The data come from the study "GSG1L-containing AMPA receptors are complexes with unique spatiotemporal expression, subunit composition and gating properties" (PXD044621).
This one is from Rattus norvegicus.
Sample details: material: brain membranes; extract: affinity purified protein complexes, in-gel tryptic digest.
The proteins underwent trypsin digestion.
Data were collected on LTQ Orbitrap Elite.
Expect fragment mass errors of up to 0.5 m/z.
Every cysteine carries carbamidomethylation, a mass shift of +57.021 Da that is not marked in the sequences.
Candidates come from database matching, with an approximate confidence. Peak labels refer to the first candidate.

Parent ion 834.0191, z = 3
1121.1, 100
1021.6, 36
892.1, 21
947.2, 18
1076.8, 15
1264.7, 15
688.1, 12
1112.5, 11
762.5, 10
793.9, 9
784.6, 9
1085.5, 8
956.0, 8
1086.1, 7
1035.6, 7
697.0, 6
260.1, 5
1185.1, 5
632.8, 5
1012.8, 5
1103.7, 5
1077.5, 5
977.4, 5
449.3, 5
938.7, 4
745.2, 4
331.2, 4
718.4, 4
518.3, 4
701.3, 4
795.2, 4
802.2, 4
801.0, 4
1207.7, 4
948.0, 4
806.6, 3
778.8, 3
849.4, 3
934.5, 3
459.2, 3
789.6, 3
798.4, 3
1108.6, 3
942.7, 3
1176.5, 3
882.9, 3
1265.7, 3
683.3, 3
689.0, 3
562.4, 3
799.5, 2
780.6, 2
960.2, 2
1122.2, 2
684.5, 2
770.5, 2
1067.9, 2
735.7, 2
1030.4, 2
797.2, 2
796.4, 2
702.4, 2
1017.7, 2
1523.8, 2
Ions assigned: 449.3 = y4+, 562.4 = y5+ +L, 934.5 = y9+, 1035.6 = y10+ +T, 518.3 = y10++, 1207.7 = y12+ +GD, 1264.7 = y13+ +G, 632.8 = y13++, 697.0 = y14++ +Q, 1523.8 = y15+ +M, 762.5 = y15++, 892.1 = y17++ +MQ, 956.0 = y18++ +Q, 1021.6 = y19++ +M, 1085.5 = y20++ +Q, 1121.1 = y21++ +A, 1185.1 = y22++ +Q, 260.1 = b2+ +MQ, 331.2 = b3+ +A, 459.2 = b4+ +Q, 718.4 = b6+ +MQ, 849.4 = b7+ +M, 977.4 = b8+ +Q, 1108.6 = b9+ +M, 688.1 = y14-H2O++, 947.2 = y18-H2O++, 701.3 = b6-NH3+, 1076.8 = y20-H2O++ or y20-NH3++, 702.4 = b6-NH3+ 13C, 1265.7 = y13+ 13C
Proposed sequence: MQAQMQMQMQGGDTD(-18.01)SSTLGHHV [0.20]; else MQAQMQMQMQGGDTDSST(-18.01)LGHHV [0.20]; else MQAQMQMQMQGGDTDS(-18.01)STLGHHV [0.20]; else MQAQMQMQMQGGDTDSS(-18.01)TLGHHV [0.20]
The doubt is over which residue is modified.